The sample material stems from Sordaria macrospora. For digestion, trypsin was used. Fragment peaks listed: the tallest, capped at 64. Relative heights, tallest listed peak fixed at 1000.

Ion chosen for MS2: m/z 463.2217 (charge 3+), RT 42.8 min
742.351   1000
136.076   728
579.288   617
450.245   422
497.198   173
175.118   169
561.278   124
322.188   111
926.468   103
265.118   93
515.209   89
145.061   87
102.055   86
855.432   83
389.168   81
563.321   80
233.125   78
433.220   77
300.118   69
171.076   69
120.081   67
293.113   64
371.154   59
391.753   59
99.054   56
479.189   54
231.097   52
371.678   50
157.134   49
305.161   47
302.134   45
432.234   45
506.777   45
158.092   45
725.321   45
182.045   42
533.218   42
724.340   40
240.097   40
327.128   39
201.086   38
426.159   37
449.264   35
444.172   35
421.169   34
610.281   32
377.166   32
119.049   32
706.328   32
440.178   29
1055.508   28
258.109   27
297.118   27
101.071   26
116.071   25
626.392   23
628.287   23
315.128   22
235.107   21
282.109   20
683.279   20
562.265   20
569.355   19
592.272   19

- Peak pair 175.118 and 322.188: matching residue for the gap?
  A gap of 147.070 fits phenylalanine (F), residue mass 147.068.

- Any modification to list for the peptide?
  Modifications to report: none.

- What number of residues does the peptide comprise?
  12 residues long.

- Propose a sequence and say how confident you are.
  GSSTEAIYEQFR
Probability: 99%

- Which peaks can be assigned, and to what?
  imm(Q) 101.07, imm(E) 102.06, imm(F) 120.08, imm(Y) 136.08, b2 145.06, y1-NH3 158.09, y1 175.12, internal EA 201.09, internal TE 231.10, internal EQ-H2O 240.10, internal EQ 258.11, internal YE-CO 265.12, internal YE 293.11, internal TEA 302.13, y2-NH3 305.16, b4-H2O 315.13, y2 322.19, y5^2 371.68, internal STEA 389.17, internal YEQ 421.17, y3-H2O 432.23, y3-NH3 433.22, b5-H2O 444.17, y3 450.25, b6-H2O 515.21, b6 533.22, y4-H2O 561.28, y4-NH3 562.27, y4 579.29, b7-H2O 628.29, y5-H2O 724.34, y5-NH3 725.32, y5 742.35, y6 855.43, y7 926.47, y8 1055.51

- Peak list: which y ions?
  y1, y2, y3, y4, y5, y6, y7 and y8.